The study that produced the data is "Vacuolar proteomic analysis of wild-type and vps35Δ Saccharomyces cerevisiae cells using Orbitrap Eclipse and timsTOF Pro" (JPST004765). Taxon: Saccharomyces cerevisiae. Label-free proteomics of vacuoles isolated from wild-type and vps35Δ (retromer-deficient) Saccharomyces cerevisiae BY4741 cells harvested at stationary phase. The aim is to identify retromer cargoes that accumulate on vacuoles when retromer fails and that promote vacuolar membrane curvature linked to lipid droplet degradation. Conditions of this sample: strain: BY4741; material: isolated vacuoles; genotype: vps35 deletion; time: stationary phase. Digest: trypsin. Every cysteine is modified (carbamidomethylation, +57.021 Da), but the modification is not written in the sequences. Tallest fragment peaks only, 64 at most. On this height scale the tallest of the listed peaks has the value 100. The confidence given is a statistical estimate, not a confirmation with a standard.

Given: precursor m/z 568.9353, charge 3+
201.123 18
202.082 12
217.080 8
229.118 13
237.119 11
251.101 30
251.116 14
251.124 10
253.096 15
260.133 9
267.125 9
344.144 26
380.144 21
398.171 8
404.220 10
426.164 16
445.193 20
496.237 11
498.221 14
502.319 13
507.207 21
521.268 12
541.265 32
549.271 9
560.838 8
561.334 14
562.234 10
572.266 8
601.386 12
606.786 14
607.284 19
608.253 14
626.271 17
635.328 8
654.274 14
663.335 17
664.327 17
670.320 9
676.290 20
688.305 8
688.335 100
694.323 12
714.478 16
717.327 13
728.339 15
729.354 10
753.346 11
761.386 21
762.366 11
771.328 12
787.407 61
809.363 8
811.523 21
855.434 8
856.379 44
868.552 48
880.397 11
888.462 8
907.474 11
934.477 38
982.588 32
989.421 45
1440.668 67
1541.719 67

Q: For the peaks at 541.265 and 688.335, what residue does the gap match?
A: The gap comes to 147.070. The residue that fits is phenylalanine (F), residue mass 147.068.

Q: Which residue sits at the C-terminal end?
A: Residue: lysine (K).

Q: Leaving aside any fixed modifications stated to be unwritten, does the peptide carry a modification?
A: No.

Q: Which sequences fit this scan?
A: YTDIDYFVFHDAAK
Conf.: secure, 99%

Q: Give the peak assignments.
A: 201.123 -> y2-17; 217.080 -> TD internal; 229.118 -> DI internal; 237.119 -> a2; 253.096 -> HD internal; 344.144 -> DID internal; 380.144 -> b3; 426.164 -> DYF internal; 445.193 -> TDID internal; 507.207 -> DIDY internal; 541.265 -> y5; 549.271 -> y9(2+); 606.786 -> y10(2+); 607.284 -> y10(2+) isotope; 608.253 -> b5; 663.335 -> y11(2+); 670.320 -> y6-18; 688.335 -> y6; 762.366 -> y13-18(2+); 771.328 -> b6; 787.407 -> y7; 934.477 -> y8; 1440.668 -> y12; 1541.719 -> y13

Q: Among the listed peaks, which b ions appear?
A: b3, b5 and b6.

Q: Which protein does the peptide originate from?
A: GPI mannosyltransferase 1 (GPI14, P47088), residues 34 to 47.

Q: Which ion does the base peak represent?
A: The peak at m/z 688.335 is y6: the last 6 residues (FHDAAK), charge 1+.